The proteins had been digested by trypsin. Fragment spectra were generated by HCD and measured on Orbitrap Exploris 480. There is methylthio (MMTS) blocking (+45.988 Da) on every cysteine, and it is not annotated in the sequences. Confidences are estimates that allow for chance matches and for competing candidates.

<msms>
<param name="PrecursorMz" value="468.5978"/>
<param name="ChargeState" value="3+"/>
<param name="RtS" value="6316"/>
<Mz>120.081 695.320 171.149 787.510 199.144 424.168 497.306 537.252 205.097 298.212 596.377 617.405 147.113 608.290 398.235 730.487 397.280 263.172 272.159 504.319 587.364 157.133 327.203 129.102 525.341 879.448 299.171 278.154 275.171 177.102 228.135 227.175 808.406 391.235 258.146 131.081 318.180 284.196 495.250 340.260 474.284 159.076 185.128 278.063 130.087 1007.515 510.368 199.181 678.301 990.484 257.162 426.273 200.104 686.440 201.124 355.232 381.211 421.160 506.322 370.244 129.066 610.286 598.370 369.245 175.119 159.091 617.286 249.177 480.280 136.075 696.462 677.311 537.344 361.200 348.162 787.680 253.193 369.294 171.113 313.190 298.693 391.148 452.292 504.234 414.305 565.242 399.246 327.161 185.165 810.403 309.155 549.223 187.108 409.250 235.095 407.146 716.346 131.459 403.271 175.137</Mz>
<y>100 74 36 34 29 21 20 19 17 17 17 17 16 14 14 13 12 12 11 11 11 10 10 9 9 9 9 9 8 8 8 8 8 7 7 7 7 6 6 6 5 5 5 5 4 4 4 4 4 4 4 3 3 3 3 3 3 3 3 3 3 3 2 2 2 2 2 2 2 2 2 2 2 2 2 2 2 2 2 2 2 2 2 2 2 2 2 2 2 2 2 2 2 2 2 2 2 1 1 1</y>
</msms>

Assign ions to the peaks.
147.11 [y1], 275.17 [y2], 424.17 [y3], 537.25 [y4], 608.29 [y5], 695.32 [y6], 348.16 [y6^2], 808.41 [y7], 879.45 [y8], 199.14 [b2], 298.21 [b3], 397.28 [b4], 525.34 [b5], 596.38 [b6], 129.10 [y1-H2O], 130.09 [y1-NH3], 257.16 [y2-H2O], 258.15 [y2-NH3], 407.15 [y3-NH3], 677.31 [y6-H2O], 678.30 [y6-NH3], 990.48 [y9-NH3], 495.25 [y9-H2O^2], 171.15 [a2], 272.16 [int. AIS], 299.17 [int. VQA], 313.19 [int. QAI], 327.20 [int. VVQ], 391.15 [int. LCQ], 421.16 [int. SALC], 426.27 [int. VVVQ]

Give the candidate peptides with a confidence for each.
VVVVQAISALCQK
Probability correct: 99%
Runners-up: nothing close

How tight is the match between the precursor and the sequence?
Theory gives m/z 468.5965; the error is then +2.8 ppm.